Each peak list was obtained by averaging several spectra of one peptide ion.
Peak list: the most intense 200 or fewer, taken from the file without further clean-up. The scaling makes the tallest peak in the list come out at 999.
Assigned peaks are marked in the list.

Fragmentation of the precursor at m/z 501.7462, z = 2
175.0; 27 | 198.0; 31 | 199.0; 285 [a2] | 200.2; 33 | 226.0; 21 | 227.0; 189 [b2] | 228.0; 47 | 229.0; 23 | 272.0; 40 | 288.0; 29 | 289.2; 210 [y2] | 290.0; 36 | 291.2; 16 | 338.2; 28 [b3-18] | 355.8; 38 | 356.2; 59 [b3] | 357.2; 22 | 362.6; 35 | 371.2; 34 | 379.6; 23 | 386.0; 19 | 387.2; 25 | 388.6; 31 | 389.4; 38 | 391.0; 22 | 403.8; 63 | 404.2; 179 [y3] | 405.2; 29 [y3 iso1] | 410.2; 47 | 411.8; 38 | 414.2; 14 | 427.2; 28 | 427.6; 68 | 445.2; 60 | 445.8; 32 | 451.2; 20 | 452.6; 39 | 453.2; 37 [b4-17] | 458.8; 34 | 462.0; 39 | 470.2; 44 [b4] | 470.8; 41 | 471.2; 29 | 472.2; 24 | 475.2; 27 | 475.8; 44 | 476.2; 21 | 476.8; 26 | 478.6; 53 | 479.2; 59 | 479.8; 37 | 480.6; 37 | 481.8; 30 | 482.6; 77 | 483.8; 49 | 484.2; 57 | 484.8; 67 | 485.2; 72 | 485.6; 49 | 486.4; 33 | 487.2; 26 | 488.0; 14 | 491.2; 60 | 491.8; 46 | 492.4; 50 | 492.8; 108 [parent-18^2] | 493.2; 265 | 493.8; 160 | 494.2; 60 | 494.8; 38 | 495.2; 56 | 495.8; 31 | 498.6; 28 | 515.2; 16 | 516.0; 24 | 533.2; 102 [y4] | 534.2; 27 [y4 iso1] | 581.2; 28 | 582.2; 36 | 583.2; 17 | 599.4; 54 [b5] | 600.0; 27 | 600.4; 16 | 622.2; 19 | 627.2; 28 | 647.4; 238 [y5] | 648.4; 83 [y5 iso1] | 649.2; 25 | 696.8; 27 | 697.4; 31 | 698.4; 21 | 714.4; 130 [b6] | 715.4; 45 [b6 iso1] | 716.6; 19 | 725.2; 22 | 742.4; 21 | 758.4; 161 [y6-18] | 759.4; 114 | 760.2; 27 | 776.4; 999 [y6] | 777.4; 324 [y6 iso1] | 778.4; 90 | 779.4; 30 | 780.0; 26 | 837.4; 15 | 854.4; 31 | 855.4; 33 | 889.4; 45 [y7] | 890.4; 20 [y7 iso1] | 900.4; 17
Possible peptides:
- IIENEDNR	0.99
Molecular formula: C40H67N13O17; Calculated mass: 1001.4778 Da; Intensity explained: 49%; Residues the ladder does not order: N7-R8

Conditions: The sample is from Danio rerio. Fragmentation mode: CID. The fragment scans are low resolution (about ±0.5 m/z).